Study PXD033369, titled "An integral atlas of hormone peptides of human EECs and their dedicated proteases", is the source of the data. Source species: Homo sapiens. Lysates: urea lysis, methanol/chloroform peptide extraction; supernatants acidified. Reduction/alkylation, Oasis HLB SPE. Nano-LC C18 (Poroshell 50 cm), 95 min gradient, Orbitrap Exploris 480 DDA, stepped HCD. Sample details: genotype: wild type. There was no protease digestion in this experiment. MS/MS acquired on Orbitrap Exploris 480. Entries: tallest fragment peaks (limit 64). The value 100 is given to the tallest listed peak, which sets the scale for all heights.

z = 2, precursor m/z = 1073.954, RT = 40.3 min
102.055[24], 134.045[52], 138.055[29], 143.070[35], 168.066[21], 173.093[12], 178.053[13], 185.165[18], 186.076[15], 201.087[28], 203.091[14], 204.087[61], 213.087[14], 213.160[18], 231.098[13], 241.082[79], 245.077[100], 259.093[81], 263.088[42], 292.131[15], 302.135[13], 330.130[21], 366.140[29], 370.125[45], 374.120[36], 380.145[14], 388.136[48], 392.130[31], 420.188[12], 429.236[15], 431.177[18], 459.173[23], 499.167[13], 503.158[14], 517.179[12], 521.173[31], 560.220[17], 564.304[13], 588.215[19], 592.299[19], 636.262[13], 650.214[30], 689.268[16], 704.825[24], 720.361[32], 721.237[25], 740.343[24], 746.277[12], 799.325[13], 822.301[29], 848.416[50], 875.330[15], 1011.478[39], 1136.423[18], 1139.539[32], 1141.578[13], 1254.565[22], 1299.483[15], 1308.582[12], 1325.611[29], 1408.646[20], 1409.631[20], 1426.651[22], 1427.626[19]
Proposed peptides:
  LVSEYQQYQDATAEEEED | 0.99
Chemical formula: C90H131N21O40
Monoisotopic mass: 2145.8862 Da
Cleavages seen: 15 of 17
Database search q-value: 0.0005
Measured neutral mass: 2145.893 Da
Residues whose order the peaks leave open: L1-V2, S3-E4
Ion assignments:
102.055 → imm(E)
134.045 → y1
173.093 → int. AT
185.165 → a2
201.087 → int. AE
213.160 → b2
231.098 → int. EE-CO
241.082 → int. EE-H2O
245.077 → y2-H2O
259.093 → int. EE
263.088 → y2
292.131 → int. YQ
302.135 → int. TAE
330.130 → int. AEE
370.125 → int. EEE-H2O
374.120 → y3-H2O
380.145 → int. SEY
388.136 → int. EEE
392.130 → y3
420.188 → int. YQQ
429.236 → b4
431.177 → int. TAEE
459.173 → int. AEEE
503.158 → y4-H2O
517.179 → int. EEEE
521.173 → y4
564.304 → a5
592.299 → b5
650.214 → y5
720.361 → b6
822.301 → y7
848.416 → b7
875.330 → y8-H2O
1011.478 → b8
1136.423 → y10
1139.539 → b9
1254.565 → b10
1299.483 → y11
1308.582 → b11-NH3
1325.611 → b11
1408.646 → b12-H2O
1409.631 → b12-NH3
1426.651 → b12